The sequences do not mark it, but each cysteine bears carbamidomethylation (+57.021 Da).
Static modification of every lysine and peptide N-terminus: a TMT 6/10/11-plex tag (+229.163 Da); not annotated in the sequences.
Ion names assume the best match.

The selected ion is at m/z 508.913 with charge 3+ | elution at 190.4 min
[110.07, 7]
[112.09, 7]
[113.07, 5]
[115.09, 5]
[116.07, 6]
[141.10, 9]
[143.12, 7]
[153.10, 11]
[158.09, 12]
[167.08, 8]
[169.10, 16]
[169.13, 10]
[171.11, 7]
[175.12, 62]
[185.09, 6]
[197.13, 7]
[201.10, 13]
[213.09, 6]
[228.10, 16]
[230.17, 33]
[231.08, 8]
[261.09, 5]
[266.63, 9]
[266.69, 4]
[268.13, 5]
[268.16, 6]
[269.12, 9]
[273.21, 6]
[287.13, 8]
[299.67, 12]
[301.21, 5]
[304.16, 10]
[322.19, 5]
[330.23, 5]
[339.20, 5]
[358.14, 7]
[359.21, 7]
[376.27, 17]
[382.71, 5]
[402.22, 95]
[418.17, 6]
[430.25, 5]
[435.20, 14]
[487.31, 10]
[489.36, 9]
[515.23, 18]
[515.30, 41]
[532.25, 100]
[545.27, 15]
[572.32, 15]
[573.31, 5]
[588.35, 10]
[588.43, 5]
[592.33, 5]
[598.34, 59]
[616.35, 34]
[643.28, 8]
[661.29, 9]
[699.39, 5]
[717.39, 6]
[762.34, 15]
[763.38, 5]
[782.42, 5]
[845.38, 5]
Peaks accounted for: 175.12 [y1 +R] | 304.16 [y2 +E] | 435.20 [y3 +M] | 532.25 [y4 +P] | 266.63 [y4 2+] | 661.29 [y5 +E] | 762.34 [y6 +T] | 402.22 [b2 +GD] | 515.30 [b3 +L] | 616.35 [b4 +T] | 763.38 [b5 +M(+15.99)] | 158.09 [y1-NH3] | 287.13 [y2-NH3] | 418.17 [y3-NH3] | 515.23 [y4-NH3] | 643.28 [y5-H2O] | 845.38 [y7-CH4SO] | 598.34 [b4-H2O] | 699.39 [b5-CH4SO] | 487.31 [a3] | 588.35 [a4] | 261.09 [int ME] | 358.14 [int EPM] | 112.09 [immonium R-NH3] | 230.17 [cleaved tag]
Peptide: GDLTM(+15.99)TEPMER (confidence 99%)
Modified residues: oxidation on M5
Chemical formula: C59[13C]4H106N15[15N]O23S2
Monoisotopic mass: 1523.7163 Da
Bonds covered: 9 of 10
Measured neutral mass: 1523.717 Da

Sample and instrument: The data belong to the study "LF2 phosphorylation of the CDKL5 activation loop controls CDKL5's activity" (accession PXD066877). The sample analysed here came from Chlamydomonas reinhardtii. Recorded for this sample: method: TMT 6-plex, Q Exactive Plus. Digestion of the proteins employed trypsin. The spectra were recorded with HCD fragmentation.